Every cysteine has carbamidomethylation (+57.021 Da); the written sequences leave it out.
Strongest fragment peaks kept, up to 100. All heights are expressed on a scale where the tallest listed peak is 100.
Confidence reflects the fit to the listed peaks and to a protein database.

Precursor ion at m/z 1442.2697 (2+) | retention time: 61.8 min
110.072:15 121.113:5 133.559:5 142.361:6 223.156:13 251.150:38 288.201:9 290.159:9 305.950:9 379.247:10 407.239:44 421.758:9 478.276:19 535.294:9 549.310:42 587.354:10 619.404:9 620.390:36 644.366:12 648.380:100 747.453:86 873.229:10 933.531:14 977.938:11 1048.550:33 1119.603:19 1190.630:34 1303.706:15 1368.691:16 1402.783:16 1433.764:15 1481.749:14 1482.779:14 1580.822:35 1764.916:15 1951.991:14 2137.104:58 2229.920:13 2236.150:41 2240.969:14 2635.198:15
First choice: HLGVAAVVWDAAIVLSTYLEMGAVELR
Est. probability: 99%
Chemical formula: C132H211N33O37S | Error: -4.0 ppm | Share of listed intensity explained: 83% | Protein: Protein N-lysine methyltransferase METTL21A (METTL21A, Q8WXB1) | Residues whose order the peaks leave open: H1-L2, G3-V4, S16-M21, A23-E25, L26-R27
Fragment assignments:
m/z 648.38: b7
m/z 747.45: b8
m/z 2137.10: y19
m/z 407.24: b4
m/z 549.31: b6
m/z 2236.15: y20
m/z 251.15: b2
m/z 620.39: a7
m/z 1580.82: y14
m/z 1190.63: b12
m/z 1048.55: b10
m/z 478.28: b5
m/z 1119.60: b11
m/z 1402.78: b14
m/z 1368.69: y12
m/z 1303.71: b13
m/z 110.07: imm(H)
m/z 1433.76: parent-NH3++
m/z 933.53: b9
m/z 1481.75: y13
m/z 223.16: a2
m/z 644.37: y6
m/z 379.25: a4
m/z 587.35: y5
m/z 290.16: b3-H2O
m/z 288.20: y2

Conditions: Sample from Homo sapiens. enzyme=trypsin. The data were collected using HCD fragmentation.